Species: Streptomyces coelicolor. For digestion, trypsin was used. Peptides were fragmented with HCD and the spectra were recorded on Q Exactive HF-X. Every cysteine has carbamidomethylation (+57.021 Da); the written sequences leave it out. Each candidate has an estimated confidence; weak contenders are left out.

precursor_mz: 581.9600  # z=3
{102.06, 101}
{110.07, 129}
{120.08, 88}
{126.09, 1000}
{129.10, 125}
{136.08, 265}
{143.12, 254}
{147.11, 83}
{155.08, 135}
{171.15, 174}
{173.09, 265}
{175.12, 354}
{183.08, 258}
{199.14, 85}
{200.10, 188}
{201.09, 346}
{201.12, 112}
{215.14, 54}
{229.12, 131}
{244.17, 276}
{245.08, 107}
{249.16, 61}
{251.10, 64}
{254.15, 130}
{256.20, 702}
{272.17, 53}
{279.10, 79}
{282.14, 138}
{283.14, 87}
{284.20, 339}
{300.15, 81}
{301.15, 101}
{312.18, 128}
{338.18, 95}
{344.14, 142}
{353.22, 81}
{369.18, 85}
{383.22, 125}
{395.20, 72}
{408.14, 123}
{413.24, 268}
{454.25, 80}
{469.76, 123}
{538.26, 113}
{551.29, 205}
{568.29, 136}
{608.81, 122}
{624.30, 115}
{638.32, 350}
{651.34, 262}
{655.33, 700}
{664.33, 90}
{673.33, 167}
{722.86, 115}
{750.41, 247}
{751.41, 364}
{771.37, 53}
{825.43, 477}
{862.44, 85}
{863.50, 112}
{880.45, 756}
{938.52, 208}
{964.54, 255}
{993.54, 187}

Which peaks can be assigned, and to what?
- y1, 175.12
- y2, 312.18
- y3, 383.22
- y4, 454.25
- y5, 568.29
- y6, 655.33
- y7, 825.43
- y8, 938.52
- y8++, 469.76
- y9++, 551.29
- y10++, 608.81
- y11++, 673.33
- y12++, 722.86
- b2, 201.09
- b3, 300.15
- y11-H2O++, 664.33
- b2-H2O, 183.08
- b3-H2O, 282.14
- a1, 102.06
- a2, 173.09
- internal VED, 344.14
- internal EDY, 408.14
- H immonium, 110.07
- K(ac)-NH3 immonium, 126.09
- Y immonium, 136.08
- K(ac) immonium, 143.12

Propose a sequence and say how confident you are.
EAVVEDYLK(ac)SNAAHR
Assignment confidence: confident

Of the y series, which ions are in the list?
y1, y2, y3, y4, y5, y6, y7, y8, y9, y10, y11 and y12.

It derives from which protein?
Tyrosine specific protein phosphatases domain-containing protein (SCO6772, Q9X7W7), residues 202 to 216.

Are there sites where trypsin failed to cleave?
No, none.

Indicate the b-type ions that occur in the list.
b2 and b3.